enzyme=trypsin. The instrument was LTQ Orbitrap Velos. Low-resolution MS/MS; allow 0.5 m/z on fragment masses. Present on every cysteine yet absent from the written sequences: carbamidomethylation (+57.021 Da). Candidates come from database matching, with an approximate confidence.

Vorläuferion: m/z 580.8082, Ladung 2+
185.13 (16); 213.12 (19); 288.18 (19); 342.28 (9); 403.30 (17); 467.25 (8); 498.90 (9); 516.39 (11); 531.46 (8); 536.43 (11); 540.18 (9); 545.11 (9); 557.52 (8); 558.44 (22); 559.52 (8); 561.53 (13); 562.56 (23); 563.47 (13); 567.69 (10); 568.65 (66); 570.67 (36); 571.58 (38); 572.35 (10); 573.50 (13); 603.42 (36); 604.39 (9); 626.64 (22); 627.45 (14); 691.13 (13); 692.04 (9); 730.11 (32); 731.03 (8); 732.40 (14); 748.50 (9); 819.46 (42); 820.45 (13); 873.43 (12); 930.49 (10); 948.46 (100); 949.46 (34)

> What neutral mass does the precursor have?
A neutral mass of 1159.602 Da follows from (m/z − 1.00728) × 2.

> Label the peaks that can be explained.
948.46 [y8+] | 819.46 [y7+] | 571.58 [precursor-H2O++] | 603.42 [y5+] | 949.46 [y8+ M+1] | 558.44 [b5+] | 213.12 [b2+] | 288.18 [y2+] | 403.30 [y3+] | 185.13 [a2+] | 732.40 [y6+] | 820.45 [y7+ M+1] | 873.43 [b8+] | 516.39 [y4+] | 930.49 [y8-H2O+] | 604.39 [y5+ M+1] | 342.28 [b3+] | 559.52 [b5+ M+1] | 531.46 [y9++]

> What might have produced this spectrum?
VIESESLDLR
Posterior probability: 99%
Close rivals: n/a

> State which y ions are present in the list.
y2, y3, y4, y5, y6, y7, y8 and y9.

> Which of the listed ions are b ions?
b2, b3, b5 and b8.

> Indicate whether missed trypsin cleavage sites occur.
No.

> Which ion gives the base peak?
For m/z 948.46, the assignment is y8+: the last 8 residues (ESESLDLR), charge 1+.